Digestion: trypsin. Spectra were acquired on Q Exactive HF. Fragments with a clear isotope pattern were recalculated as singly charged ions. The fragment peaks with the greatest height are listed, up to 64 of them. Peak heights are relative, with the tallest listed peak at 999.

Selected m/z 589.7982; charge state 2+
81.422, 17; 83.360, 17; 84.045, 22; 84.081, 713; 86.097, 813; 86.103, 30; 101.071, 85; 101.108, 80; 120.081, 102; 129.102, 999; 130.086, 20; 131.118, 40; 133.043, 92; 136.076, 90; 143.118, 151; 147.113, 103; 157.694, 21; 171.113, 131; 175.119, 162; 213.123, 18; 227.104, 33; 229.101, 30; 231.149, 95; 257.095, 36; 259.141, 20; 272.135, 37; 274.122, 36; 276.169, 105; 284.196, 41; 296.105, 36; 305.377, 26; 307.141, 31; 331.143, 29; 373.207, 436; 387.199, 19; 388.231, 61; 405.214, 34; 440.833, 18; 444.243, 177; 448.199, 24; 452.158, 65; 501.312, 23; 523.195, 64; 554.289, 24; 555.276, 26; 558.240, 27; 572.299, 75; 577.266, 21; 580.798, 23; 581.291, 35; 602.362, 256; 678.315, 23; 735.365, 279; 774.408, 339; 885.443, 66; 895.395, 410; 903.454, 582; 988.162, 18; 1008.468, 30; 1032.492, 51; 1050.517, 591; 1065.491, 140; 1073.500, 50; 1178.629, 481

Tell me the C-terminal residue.
That is lysine (K).

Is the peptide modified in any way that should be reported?
Yes, it bears carbamidomethylation on C4.

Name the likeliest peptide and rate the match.
LGIC(+57.02)YQAPEK (confidence 99%)

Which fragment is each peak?
129.102 = y1-H2O; 86.097 = immonium L/I; 84.081 = immonium K-NH3; 903.454 = b8; 373.207 = y3; 895.395 = y7; 735.365 = y6; 444.243 = y4; 143.118 = a2; 1065.491 = y9; 171.113 = b2; 147.113 = y1; 133.043 = immonium C(cam); 136.076 = immonium Y; 101.071 = immonium Q; 101.108 = immonium K; 572.299 = y5; 885.443 = b8-H2O; 452.158 = internal-C(+57.02)YQ; 523.195 = internal-C(+57.02)YQA; 1032.492 = b9; 284.196 = b3; 274.122 = internal-IC(+57.02); 581.291 = precursor-NH3++; 227.104 = internal-PE; 1008.468 = y8; 331.143 = internal-GIC(+57.02); 555.276 = y5-NH3; 448.199 = y7++; 554.289 = y5-H2O; 580.798 = precursor-H2O++; 84.045 = immonium E-H2O; 130.086 = y1-NH3

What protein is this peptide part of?
Tubulin alpha chain (BJF96_g4905, A0A444SAD9), residues 353 to 362.

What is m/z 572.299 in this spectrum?
The signal at m/z 572.299 is annotated y5: the last 5 residues (QAPEK), charge 1+.

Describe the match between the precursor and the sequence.
Taking 589.7973 as the calculated m/z, the error equals +1.4 ppm.